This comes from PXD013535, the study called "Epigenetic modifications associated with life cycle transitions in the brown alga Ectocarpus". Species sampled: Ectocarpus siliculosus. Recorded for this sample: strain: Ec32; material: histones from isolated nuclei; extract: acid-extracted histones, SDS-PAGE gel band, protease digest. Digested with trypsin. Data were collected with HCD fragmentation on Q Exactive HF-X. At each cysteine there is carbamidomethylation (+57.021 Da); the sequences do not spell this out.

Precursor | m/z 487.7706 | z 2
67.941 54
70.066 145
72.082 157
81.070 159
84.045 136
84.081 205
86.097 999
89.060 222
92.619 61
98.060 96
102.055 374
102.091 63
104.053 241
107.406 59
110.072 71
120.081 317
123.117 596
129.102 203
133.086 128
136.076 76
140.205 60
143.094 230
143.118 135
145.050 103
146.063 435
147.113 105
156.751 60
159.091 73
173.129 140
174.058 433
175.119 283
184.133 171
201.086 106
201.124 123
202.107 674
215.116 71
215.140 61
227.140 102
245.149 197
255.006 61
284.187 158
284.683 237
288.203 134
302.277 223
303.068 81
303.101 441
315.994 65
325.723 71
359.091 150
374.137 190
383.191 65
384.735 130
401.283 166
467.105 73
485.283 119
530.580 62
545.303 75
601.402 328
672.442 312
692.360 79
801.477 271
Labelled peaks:
- Imm-E-H2O, 84.045
- Imm-L/I, 86.097
- Imm-E, 102.055
- Imm-M, 104.053
- a1+, 146.063
- b1+, 174.058
- y1+, 175.119
- y2+, 288.203
- b2+, 303.101
- b3+, 374.137
- y3+, 401.283
- y5+, 601.402
- y6+, 672.442
- y7+, 801.477
Top candidate: (ac)-MEALSLLR
Certainty: confident, 99%
Mods: acetylation on the N-terminus; Monoisotopic mass: 973.5267 Da; Matched intensity: 42%; Cleavages seen: 6 of 7; Observed mass: 973.527 Da; Order taken from the database: L4-S5